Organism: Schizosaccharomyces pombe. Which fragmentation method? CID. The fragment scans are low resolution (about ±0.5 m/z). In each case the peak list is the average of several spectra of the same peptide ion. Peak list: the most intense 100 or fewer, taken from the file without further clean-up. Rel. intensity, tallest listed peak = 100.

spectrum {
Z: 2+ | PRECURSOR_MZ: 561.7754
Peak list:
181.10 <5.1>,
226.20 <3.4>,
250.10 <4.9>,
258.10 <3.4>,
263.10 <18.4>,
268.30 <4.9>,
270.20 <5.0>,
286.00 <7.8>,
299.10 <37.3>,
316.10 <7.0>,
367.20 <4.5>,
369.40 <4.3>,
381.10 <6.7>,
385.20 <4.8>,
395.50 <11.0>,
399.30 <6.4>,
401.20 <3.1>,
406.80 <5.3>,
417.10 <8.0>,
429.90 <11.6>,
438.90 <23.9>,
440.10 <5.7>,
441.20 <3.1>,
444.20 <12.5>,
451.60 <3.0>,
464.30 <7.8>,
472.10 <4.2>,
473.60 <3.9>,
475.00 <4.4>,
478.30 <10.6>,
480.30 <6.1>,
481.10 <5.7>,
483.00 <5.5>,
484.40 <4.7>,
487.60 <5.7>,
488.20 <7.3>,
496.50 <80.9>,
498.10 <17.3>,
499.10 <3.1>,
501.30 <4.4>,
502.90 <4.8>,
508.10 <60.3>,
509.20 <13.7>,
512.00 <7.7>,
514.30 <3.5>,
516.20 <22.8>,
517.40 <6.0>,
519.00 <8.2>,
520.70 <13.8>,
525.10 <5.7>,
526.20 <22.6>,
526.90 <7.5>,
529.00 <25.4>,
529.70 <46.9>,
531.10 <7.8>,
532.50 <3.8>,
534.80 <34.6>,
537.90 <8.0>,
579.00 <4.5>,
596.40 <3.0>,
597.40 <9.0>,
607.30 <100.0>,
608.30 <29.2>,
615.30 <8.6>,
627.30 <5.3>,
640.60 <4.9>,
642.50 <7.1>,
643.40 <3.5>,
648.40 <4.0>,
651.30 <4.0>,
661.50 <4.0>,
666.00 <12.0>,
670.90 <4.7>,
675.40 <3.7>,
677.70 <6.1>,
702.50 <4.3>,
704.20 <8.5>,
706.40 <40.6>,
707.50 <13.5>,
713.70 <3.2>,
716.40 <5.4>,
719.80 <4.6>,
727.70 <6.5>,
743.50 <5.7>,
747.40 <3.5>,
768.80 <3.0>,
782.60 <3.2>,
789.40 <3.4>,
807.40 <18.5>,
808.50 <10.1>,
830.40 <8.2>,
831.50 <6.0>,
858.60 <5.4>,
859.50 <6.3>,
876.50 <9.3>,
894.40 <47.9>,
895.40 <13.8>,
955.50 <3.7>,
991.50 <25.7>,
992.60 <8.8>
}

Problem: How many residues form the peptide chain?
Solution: It has 9 residues.

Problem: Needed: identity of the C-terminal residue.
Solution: R, that is, arginine.

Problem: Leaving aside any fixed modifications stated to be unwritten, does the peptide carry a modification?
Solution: Yes. To be listed: oxidation on M8.

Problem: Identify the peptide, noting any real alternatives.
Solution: MPSTVVWM(ox)R 99%

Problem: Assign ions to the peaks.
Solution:
316.10 → b3+
417.10 → b4+
438.90 → y7-H2O++
496.50 → y8++
508.10 → y3+
509.20 → y3+ M+1
516.20 → b5+
607.30 → y4+
608.30 → y4+ M+1
615.30 → b6+
706.40 → y5+
707.50 → y5+ M+1
789.40 → y6-H2O+
807.40 → y6+
808.50 → y6+ M+1
876.50 → y7-H2O+
894.40 → y7+
895.40 → y7+ M+1
991.50 → y8+
992.60 → y8+ M+1

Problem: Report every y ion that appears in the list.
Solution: y3, y4, y5, y6, y7 and y8.

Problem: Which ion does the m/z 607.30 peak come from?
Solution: The signal at m/z 607.30 corresponds to y4+, namely the last 4 residues (VWMR), charge 1+.

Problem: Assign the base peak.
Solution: The identity of the m/z 607.30 peak is y4+: the last 4 residues (VWMR), charge 1+.